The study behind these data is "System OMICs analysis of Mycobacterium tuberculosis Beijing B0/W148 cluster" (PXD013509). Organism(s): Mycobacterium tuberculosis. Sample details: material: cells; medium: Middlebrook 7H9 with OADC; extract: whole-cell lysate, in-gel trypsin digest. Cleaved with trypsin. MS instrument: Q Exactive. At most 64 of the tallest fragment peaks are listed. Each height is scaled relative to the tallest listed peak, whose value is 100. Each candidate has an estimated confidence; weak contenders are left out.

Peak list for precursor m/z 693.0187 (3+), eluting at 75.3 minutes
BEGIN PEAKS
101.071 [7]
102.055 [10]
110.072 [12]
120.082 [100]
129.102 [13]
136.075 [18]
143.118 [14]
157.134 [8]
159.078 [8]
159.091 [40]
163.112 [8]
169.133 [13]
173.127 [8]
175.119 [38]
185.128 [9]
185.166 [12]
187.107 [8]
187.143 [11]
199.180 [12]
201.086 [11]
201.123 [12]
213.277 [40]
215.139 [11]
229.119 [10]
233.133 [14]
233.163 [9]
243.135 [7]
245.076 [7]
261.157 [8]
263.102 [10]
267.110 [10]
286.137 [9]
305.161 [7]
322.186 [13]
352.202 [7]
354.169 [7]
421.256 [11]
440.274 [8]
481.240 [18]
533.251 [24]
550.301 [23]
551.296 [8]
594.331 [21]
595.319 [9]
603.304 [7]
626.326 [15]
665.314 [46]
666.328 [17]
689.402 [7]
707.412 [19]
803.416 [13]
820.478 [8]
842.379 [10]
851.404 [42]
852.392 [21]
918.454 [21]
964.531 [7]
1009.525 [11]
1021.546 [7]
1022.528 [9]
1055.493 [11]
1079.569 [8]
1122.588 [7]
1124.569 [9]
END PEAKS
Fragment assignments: 175.119 (y1 +R), 322.186 (y2 +F), 421.256 (y3 +V), 550.301 (y4 +E), 851.404 (y6 +WD), 1055.493 (y8 +GF), 215.139 (b2 +TI), 352.202 (b3 +H), 481.240 (b4 +E), 594.331 (b5 +L), 707.412 (b6 +L), 1079.569 (b10), 305.161 (y2-NH3), 689.402 (b6-H2O), 187.143 (a2), 173.127 (internal LS-CO), 201.123 (internal LS), 229.119 (internal EV), 243.135 (internal EL), 245.076 (internal DE), 267.110 (internal HE), 102.055 (imm. E), 110.072 (imm. H), 120.082 (imm. F), 159.091 (imm. W)
Candidate: TIHELLLSDGFWDEVFR
Posterior probability: 99%
Also possible: none in contention
PTMs: none | Calculated mass: 2076.0316 Da | Cleavages seen: 12 of 16 | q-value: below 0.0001 | Protein's organism: Mycobacterium tuberculosis | Residues whose order the peaks leave open: T1-I2, L7-D9, W12-D13